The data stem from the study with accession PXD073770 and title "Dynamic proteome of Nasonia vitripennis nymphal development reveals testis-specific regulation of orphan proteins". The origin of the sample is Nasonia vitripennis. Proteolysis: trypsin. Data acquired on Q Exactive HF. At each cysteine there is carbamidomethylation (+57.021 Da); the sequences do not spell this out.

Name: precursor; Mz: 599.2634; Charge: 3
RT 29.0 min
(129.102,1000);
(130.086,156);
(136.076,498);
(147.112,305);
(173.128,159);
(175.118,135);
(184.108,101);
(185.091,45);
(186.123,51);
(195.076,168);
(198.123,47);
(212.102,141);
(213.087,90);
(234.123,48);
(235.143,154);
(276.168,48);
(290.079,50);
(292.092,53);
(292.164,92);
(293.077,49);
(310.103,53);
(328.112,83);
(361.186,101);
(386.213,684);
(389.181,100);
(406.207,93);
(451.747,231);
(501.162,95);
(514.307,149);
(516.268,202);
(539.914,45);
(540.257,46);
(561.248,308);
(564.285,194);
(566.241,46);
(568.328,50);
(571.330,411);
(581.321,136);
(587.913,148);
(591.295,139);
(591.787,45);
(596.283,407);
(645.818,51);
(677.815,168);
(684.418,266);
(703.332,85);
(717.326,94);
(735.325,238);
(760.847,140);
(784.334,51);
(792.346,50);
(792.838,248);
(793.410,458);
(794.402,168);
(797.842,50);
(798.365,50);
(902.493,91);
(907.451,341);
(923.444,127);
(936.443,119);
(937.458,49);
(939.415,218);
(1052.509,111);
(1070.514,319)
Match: NPDDYCEAM[Oxidation]LGKPNR (confidence 0.99)
Modified residues: oxidation on M9
Calculated mass: 1794.7665 Da
Error: +1.0 ppm
Bonds covered: 12 of 14
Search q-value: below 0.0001
Species: Nasonia vitripennis
Measured neutral mass: 1794.768 Da
Marked peaks:
(129.102,1000) ?;
(130.086,156) ?;
(136.076,498) immonium Y;
(147.112,305) ?;
(173.128,159) ?;
(175.118,135) y1;
(184.108,101) a2;
(185.091,45) ?;
(186.123,51) ?;
(195.076,168) b2-NH3;
(198.123,47) ?;
(212.102,141) b2;
(213.087,90) ?;
(234.123,48) ?;
(235.143,154) ?;
(276.168,48) ?;
(290.079,50) ?;
(292.092,53) ?;
(292.164,92) ?;
(293.077,49) ?;
(310.103,53) b3-NH3;
(328.112,83) int(PDD);
(361.186,101) ?;
(386.213,684) y3;
(389.181,100) int(AM[Oxidation]LG);
(406.207,93) ?;
(451.747,231) y8^2;
(501.162,95) ?;
(514.307,149) y4;
(516.268,202) y9^2;
(539.914,45) ?;
(540.257,46) ?;
(561.248,308) y14^3;
(564.285,194) y10-CH4SO^2;
(566.241,46) ?;
(568.328,50) ?;
(571.330,411) y5;
(581.321,136) ?;
(587.913,148) ?;
(591.295,139) ?;
(591.787,45) ?;
(596.283,407) y10^2;
(645.818,51) y11-CH4SO^2;
(677.815,168) y11^2;
(684.418,266) y6;
(703.332,85) y12-CH4SO^2;
(717.326,94) ?;
(735.325,238) y12^2;
(760.847,140) y13-CH4SO^2;
(784.334,51) y13-NH3^2;
(792.346,50) ?;
(792.838,248) y13^2;
(793.410,458) ?;
(794.402,168) ?;
(797.842,50) ?;
(798.365,50) ?;
(902.493,91) y8;
(907.451,341) ?;
(923.444,127) ?;
(936.443,119) ?;
(937.458,49) ?;
(939.415,218) ?;
(1052.509,111) ?;
(1070.514,319) ?